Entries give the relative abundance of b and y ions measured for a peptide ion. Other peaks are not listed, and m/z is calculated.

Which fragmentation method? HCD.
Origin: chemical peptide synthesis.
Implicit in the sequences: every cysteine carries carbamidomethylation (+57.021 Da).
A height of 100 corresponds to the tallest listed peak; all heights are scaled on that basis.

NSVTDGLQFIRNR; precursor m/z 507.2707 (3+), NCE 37
175.1190 27 y1
202.0822 11 b2
289.1619 4 y2
301.1506 6 b3
353.2114 3 y5^2
417.2407 6 y6^2
473.7827 3 y7^2
502.2934 100 y8^2
559.8069 24 y9^2
610.3307 72 y10^2
659.8649 25 y11^2
703.3810 11 y12^2
833.4741 2 y6
1231.6429 2 b11

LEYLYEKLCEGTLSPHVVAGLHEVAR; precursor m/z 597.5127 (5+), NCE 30
175.1190 6 y1
243.1339 100 b2
246.1561 4 y2
306.1666 22 y5^2
345.2245 14 y3
391.2194 1 y7^2
396.5596 14 y11^3
406.1973 28 b3
426.7379 8 y8^2
428.9106 30 y12^3
457.9212 7 y13^3
474.2671 31 y4
476.2722 10 y9^2
495.6159 4 y14^3
519.2813 3 b4
525.8063 13 y10^2
548.3057 6 y16^3
591.3198 2 y17^3
594.3358 29 y11^2
611.3260 17 y5
642.8622 47 y12^2
644.6634 10 y18^3
682.3447 6 b5
686.3782 36 y13^2
724.4100 3 y6
725.0564 21 y20^3
742.9202 13 y14^2
768.0706 15 y21^3
781.4315 22 y7
793.4441 7 y15^2
821.9548 22 y16^2
822.4250 54 y22^3
852.4686 28 y8
860.1198 13 y23^3
886.4761 9 y17^2
951.5370 43 y9
966.4915 14 y18^2
1023.0334 10 y19^2
1050.6055 16 y10
1187.6643 4 y11
1284.7172 5 y12

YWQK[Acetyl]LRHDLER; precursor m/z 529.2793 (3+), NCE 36
175.1190 21 y1
304.1616 2 y2
335.1694 1 y5^2
350.1499 6 b2
413.2199 4 y6^2
417.2456 23 y3
469.7620 10 y7^2
532.2725 6 y4
554.8147 28 y8^2
618.8440 100 y9^2
669.3315 10 y5
711.8837 61 y10^2

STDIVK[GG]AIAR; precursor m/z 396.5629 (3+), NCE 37
175.1190 37 y1
189.0870 15 b2
246.1561 28 y2
304.1139 30 b3
336.7112 3 y5^2
359.2401 40 y3
386.2454 3 y6^2
417.1980 4 b4
430.2773 100 y4
672.4152 37 y5
771.4835 25 y6
884.5676 2 y7

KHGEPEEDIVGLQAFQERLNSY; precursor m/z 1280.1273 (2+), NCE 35
182.0812 2 y1
266.1612 77 b2
269.1132 2 y2
323.1826 17 b3
452.2252 100 b4
652.3413 25 y5
678.3206 10 b6
781.3839 13 y6
807.3632 12 b7
909.4424 15 y7
922.3901 27 b8
1032.5109 4 b18^2
1035.4741 17 b9
1054.5184 4 y18^2
1056.5109 19 y8
1127.5480 25 y9
1134.5426 13 b10
1146.0743 4 b20^2
1191.5641 4 b11
1216.0798 33 y21^2
1255.6066 19 y10
1304.6481 6 b12
1368.6907 6 y11
1425.7122 29 y12
1524.7805 8 y13

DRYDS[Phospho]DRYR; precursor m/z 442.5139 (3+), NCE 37
175.1190 50 y1
247.6453 100 y3^2
272.1353 27 b2
305.1588 26 y4^2
338.1823 61 y2
494.2834 4 y3
550.2256 20 b4
605.7537 6 y8^2

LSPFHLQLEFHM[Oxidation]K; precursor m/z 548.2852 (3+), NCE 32
147.1128 5 y1
201.1234 64 b2
289.6414 7 y4^2
294.1482 32 y2
431.2071 17 y3
531.2761 6 y8^2
578.2755 21 y4
582.3035 8 b5
599.8055 70 y9^2
673.3397 30 y10^2
707.3181 15 y5
721.8661 100 y11^2
765.3821 45 y12^2
820.4022 16 y6
823.4461 4 b7
948.4608 22 y7
1061.5448 25 y8
1198.6038 5 y9

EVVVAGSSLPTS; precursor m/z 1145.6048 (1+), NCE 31
229.1183 23 b2
304.1503 99 y3
328.1867 100 b3
427.2551 67 b4
498.2922 56 b5
555.3137 34 b6
642.3457 22 b7

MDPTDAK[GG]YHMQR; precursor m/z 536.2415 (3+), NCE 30
175.1190 6 y1
247.0747 19 b2
286.1421 2 y4^2
303.1775 4 y2
434.2180 9 y3
488.7427 3 y6^2
524.2613 12 y7^2
571.2769 12 y4
581.7747 23 y8^2
632.2986 43 y9^2
680.8250 100 y10^2
734.3403 15 y5
738.3384 19 y11^2
976.4781 4 y6
1047.5153 3 y7
1162.5422 3 y8

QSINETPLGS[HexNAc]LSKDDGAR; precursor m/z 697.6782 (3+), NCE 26
175.1190 2 y1
216.0979 36 b2
303.1775 21 y3
329.1819 13 b3
418.2045 12 y4
443.2249 2 b4
533.2314 8 y5
572.2675 2 b5
604.7913 9 y10^2
661.3264 8 y6
673.3151 4 b6
709.8597 100 y12^2
748.3584 10 y7
760.3835 81 y13^2
824.9048 36 y14^2
837.4150 34 b14^2
881.9263 85 y15^2
938.4683 48 y16^2
981.9844 25 y17^2

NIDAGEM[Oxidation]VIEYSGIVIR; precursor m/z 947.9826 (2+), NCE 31
175.1190 31 y1
228.1343 57 b2
288.2030 13 y2
343.1612 43 b3
387.2714 28 y3
414.1983 4 b4
557.3770 16 y5
600.2624 9 b6
644.4090 33 y6
747.2978 9 b7
807.4723 53 y7
846.3662 7 b8
936.5149 89 y8
1049.5990 100 y9
1148.6674 41 y10
1295.7028 20 y11
1481.7668 17 y13
1552.8040 6 y14
1667.8309 6 y15

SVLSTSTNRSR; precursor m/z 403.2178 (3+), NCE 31
175.1190 14 y1
187.1077 13 b2
262.1510 2 y2
300.1918 1 b3
360.6910 6 y6^2
411.2148 9 y7^2
418.2521 5 y3
454.7309 38 y8^2
511.2729 100 y9^2
560.8071 2 y10^2
575.3035 1 b6
633.3427 1 y5
790.3941 4 b8

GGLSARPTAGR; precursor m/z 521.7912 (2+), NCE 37
115.0502 3 b2
175.1190 34 y1
228.1343 15 b3
232.1404 4 y2
251.1426 5 y5^2
303.1775 5 y3
315.1663 12 b4
329.1932 3 y6^2
364.7117 6 y7^2
386.2034 5 b5
404.2252 4 y4
408.2278 6 y8^2
464.7698 2 y9^2
501.2780 100 y5
542.3045 24 b6
740.4050 5 b8
811.4421 9 b9
868.4636 26 b10

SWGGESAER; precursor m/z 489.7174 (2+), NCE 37
175.1190 16 y1
274.1186 11 b2
304.1616 2 y2
375.1987 3 y3
462.2307 17 y4
591.2733 4 y5
648.2947 12 y6
705.3162 100 y7